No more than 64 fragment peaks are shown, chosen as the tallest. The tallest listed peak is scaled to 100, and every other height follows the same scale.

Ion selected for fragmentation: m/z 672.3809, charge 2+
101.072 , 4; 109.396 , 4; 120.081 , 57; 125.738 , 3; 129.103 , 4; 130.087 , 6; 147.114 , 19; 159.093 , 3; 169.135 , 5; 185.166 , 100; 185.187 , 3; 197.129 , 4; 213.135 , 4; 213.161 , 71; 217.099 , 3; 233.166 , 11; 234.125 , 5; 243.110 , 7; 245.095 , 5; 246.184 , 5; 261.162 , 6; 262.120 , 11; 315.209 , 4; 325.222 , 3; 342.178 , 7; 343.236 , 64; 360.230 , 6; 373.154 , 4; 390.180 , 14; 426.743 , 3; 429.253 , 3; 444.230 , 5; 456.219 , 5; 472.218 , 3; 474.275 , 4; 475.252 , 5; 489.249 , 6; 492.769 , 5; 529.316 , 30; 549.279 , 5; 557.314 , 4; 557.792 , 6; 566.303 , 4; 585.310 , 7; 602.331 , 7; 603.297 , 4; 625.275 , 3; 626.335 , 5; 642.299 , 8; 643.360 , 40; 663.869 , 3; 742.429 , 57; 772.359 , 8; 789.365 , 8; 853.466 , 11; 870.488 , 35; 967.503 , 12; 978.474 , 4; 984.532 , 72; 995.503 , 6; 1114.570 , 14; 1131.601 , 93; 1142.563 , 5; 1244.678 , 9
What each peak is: 147.114 y1; 246.184 y2; 343.236 y3; 529.316 y4; 643.360 y5; 742.429 y6; 870.488 y7; 984.532 y8; 492.769 y8++; 1131.601 y9; 566.303 y9++; 1244.678 y10; 213.161 b2; 360.230 b3; 474.275 b4; 602.331 b5; 129.103 y1-H2O; 130.087 y1-NH3; 626.335 y5-NH3; 853.466 y7-NH3; 967.503 y8-NH3; 1114.570 y9-NH3; 557.792 y9-NH3++; 585.310 b5-NH3; 185.166 a2; 663.869 prec-NH3++; 169.135 PV-CO internal; 197.129 PV internal; 233.166 LF-CO internal; 234.125 FN-CO internal; 243.110 NQ internal; 261.162 LF internal; 262.120 FN internal; 342.178 NQV internal; 390.180 FNQ internal; 456.219 NQVN internal; 489.249 FNQV internal; 101.072 imm(Q); 120.081 imm(F); 159.093 imm(W)
Sequence: VLFNQVNWPVK
Certainty: 0.99
Alternative assignments: nothing close
Mods: none
Formula: C65H98N16O15
Calculated monoisotopic mass: 1342.7398 Da
Error: +5.6 ppm
Share of listed intensity explained: 89%
Cleavages seen: 10 of 10
Observed mass: 1342.747 Da

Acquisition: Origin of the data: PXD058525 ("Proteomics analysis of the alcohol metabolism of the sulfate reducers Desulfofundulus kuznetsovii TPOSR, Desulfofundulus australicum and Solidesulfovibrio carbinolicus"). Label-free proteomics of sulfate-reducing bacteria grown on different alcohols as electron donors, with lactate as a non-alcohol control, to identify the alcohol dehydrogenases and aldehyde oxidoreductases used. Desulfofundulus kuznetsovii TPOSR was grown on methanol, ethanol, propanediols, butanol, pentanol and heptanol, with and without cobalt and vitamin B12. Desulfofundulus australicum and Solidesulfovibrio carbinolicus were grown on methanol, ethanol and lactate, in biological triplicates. Mid-exponential cells pelleted, sonicated, reduced (DTT), urea-denatured, acrylamide-alkylated, protein aggregation capture on magnetic beads, on-bead trypsin digestion, C8 cleanup; label-free nLC-MS/MS on Orbitrap Exploris 480. Sample details: material: cells; genotype: wild type; treatment: electron donor: methanol; dose: 20 mM; medium: sulfate basal medium with cobalt and vitamin B12; time: mid-exponential phase. Proteolytic enzyme: trypsin. The instrument in this experiment was Orbitrap Exploris 480; ions were fragmented by HCD.